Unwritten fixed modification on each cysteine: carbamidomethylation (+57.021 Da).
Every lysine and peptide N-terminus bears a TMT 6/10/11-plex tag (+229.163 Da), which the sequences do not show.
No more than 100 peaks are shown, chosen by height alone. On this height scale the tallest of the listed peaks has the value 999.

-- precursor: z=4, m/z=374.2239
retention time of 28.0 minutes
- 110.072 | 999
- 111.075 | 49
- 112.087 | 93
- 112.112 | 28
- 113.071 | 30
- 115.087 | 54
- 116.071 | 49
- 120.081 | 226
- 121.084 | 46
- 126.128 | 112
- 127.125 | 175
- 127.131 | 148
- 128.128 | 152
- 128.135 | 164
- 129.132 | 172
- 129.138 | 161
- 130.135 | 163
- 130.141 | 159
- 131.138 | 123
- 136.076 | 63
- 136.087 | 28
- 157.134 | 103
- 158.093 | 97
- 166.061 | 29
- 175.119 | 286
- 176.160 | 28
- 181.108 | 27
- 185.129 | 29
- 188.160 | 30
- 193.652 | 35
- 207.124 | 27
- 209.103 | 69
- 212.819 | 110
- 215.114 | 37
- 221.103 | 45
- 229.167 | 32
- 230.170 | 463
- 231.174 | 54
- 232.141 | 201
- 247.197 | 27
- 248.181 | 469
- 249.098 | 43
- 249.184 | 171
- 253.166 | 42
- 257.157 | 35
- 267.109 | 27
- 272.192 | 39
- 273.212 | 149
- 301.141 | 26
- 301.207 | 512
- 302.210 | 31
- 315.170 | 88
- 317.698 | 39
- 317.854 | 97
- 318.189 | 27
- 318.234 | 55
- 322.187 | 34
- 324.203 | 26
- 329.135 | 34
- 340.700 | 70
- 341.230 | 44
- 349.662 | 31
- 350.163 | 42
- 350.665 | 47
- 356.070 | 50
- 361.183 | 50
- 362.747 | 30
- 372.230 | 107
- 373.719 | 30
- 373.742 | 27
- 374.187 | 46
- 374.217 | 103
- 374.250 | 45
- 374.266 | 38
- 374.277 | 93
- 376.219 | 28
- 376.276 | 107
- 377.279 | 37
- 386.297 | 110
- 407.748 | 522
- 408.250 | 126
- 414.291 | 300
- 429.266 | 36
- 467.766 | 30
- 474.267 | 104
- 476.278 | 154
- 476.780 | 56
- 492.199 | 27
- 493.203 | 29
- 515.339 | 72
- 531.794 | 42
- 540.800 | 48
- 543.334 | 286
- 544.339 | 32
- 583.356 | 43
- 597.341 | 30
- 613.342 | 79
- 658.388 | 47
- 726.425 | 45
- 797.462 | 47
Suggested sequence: AIEHALRLEGR [99%]
Formula: C62[13C]4H113N20[15N]O18; Monoisotopic mass: 1492.8677 Da; Precursor mass error: -0.8 ppm; Intensity explained: 72%; Cleavages seen: 9 of 10; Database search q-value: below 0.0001; Observed mass: 1492.866 Da
Explained peaks: 110.07 H immonium, 407.75 y7++, 301.21 b1, 230.17 intact tag, 414.29 b2, 543.33 b3, 175.12 y1, 232.14 y2, 127.13 reporter, 129.13 reporter, 128.14 reporter, 130.14 reporter, 129.14 reporter, 130.14 reporter, 476.28 y8++, 128.13 reporter, 273.21 a1, 127.13 reporter, 408.25 y7++ isotope, 131.14 reporter, 126.13 reporter, 386.30 a2, 372.23 y6++, 474.27 y4, 157.13 int. AL-CO, 158.09 y1-NH3, 317.85 y8+++, 112.09 R-NH3 immonium, 613.34 y5-NH3, 515.34 a3, 340.70 b4++, 209.10 int. HA, 476.78 y8++ isotope, 231.17 intact tag isotope, 361.18 y3, 111.08 H immonium isotope, 540.80 y9++, 797.46 y7-NH3, 726.43 y6-NH3, 341.23 int. ALR, 249.10 int. EH-H2O, 531.79 y9-H2O++, 215.11 y2-NH3, 322.19 int. HAL, 544.34 b3 isotope, 302.21 b1 isotope, 597.34 y10++, 467.77 y8-NH3++, 185.13 int. AL, 376.22 b5++, 267.11 int. EH, 318.19 y8+++ isotope, 181.11 int. HA-CO

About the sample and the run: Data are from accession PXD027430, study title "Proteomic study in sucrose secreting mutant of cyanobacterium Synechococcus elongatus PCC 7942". Sample source (organism): Synechococcus elongatus PCC 7942 = FACHB-805. Sample conditions: strain: PCC 7942. Digested with trypsin. Run on Q Exactive HF.